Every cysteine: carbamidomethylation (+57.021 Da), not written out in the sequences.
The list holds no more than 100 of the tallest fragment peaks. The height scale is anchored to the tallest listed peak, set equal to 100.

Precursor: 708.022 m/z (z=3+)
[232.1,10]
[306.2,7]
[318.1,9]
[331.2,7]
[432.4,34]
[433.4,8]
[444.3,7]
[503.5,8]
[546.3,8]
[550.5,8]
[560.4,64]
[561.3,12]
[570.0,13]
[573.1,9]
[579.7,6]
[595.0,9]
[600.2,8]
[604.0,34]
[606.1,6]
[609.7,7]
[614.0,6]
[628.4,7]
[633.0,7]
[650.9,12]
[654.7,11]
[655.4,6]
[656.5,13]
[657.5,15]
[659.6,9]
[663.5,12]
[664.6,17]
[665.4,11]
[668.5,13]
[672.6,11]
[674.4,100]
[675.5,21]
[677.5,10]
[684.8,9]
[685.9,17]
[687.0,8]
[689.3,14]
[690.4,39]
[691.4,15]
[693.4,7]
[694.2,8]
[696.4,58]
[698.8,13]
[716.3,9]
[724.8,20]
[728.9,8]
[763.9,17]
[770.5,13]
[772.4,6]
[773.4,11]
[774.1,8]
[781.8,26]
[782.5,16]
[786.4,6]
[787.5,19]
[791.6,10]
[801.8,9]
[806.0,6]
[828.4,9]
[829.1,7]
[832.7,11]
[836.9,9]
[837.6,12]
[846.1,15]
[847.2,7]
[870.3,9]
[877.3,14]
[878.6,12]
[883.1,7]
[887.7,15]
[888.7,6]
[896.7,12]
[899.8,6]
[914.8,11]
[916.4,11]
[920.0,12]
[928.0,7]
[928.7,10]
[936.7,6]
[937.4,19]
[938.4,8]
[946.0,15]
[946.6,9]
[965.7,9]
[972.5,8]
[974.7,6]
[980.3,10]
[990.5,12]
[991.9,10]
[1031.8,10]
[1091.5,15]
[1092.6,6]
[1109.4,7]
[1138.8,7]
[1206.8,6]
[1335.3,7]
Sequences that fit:
#1 FKVNDDGTLTDELNGATVGR (prob. 0.99)
Molecular formula: C89H144N26O34; Monoisotopic mass: 2121.0338 Da; Backbone bonds with an ion: 12 of 19; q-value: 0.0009
Peak labels: y2 +GR (232.1), y3 +V (331.2), y4 +T (432.4), y5 +A (503.5), y6 +G (560.4), y7 +N (674.4), y8 +L (787.5), y9 +E (916.4), b8 (877.3), b9 +L (990.5), b10 +T (1091.5), b10 2+ (546.3), b11 +D (1206.8), b11 2+ (604.0), b12 2+ +E (668.5), b13 2+ +L (724.8), b16 2+ +NGA (846.1), b17 2+ +T (896.7), b18 2+ +V (946.0), b19 2+ +G (974.7), y8-NH3 (770.5), y14-H2O 2+ (693.4), b9-H2O (972.5), b11-H2O 2+ (595.0), b19-H2O 2+ (965.7), y4 isotope (433.4), y6 isotope (561.3), y7 isotope (675.5), b10 isotope (1092.6)

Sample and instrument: Experimental condition: organism: Thraustochytrium sp; strain: ATCC 26185; material: cells; treatment: NaCl 0 g/L. The protease used was trypsin. Precursor fragmentation: CID. MS2 resolution: low (0.5 m/z tolerance).